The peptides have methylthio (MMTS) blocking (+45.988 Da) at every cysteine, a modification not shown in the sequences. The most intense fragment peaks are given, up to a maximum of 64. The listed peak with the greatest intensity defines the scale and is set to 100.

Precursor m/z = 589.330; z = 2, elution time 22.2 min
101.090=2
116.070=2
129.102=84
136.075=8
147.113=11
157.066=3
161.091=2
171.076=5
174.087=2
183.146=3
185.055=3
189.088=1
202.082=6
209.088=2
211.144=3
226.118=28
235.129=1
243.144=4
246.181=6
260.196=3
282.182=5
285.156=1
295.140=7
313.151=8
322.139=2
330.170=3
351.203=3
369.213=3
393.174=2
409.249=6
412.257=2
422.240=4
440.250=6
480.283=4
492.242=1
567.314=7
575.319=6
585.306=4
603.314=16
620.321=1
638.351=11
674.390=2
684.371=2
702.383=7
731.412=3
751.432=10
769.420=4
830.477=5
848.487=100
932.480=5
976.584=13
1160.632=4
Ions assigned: 147.113 = y1 +K; 246.181 = y2 +V; 409.249 = y3 +Y; 480.283 = y4 +A; 567.314 = y5 +S; 638.351 = y6 +A; 751.432 = y7 +L; 848.487 = y8 +P; 976.584 = y9 +K; 202.082 = b2 +SN; 769.420 = b8; 932.480 = b9 +Y; 129.102 = y1-H2O; 830.477 = y8-H2O; 185.055 = b2-NH3; 313.151 = b3-NH3; 174.087 = a2; 211.144 = internal PL; 243.144 = internal NK; 282.182 = internal PLA; 322.139 = internal SAY; 369.213 = internal PLAS; 393.174 = internal ASAY; 440.250 = internal PLASA; 603.314 = internal PLASAY; 136.075 = Imm-Y
Call: SNKPLASAYVK [almost certain]
Modified residues: none | Monoisotopic mass: 1176.6503 Da | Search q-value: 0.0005 | Peptide ends: one end was not made by the enzyme

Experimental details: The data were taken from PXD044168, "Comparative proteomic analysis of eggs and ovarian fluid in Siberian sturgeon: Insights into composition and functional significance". Organism: Acipenser baerii. Digestion of the proteins employed trypsin. Instrument of acquisition: Orbitrap Exploris 480.